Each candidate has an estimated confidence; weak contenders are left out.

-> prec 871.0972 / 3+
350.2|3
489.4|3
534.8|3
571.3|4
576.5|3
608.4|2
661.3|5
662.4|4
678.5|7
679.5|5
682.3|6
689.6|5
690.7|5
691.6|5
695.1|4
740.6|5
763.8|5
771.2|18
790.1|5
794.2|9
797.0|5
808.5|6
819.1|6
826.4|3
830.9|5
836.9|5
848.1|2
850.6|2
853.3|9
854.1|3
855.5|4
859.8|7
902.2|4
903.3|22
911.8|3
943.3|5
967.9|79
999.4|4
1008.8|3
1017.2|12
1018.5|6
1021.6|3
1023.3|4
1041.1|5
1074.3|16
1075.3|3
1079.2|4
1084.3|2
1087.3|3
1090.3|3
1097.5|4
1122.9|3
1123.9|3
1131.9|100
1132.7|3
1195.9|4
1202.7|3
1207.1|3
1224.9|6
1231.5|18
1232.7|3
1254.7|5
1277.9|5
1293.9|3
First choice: YWDNVEAFQARPDDLVIATYPK
Probability: 99%
Could also be: none
Modifications: none; Chemical formula: C121H175N29O36; Error: -2.2 ppm; Matched intensity: 50%; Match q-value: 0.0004; Species: Homo sapiens; Observed mass: 2610.270 Da
Explained peaks: 350.2: b2, 678.5: b5, 794.2: y14^2, 797.0: b13^2, 903.3: y16^2, 967.9: y17^2, 1017.2: b17^2 or y18^2, 1074.3: y19^2, 1131.9: y20^2

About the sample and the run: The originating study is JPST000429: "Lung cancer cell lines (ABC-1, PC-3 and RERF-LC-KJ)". The biological source of the sample is Homo sapiens. Conditions of this sample: strain: PC-3; material: cells; health: lung adenocarcinoma. Proteolytic enzyme: trypsin. Instrument: LTQ Orbitrap; fragmentation: CID. Fragment tolerance: 0.5 m/z.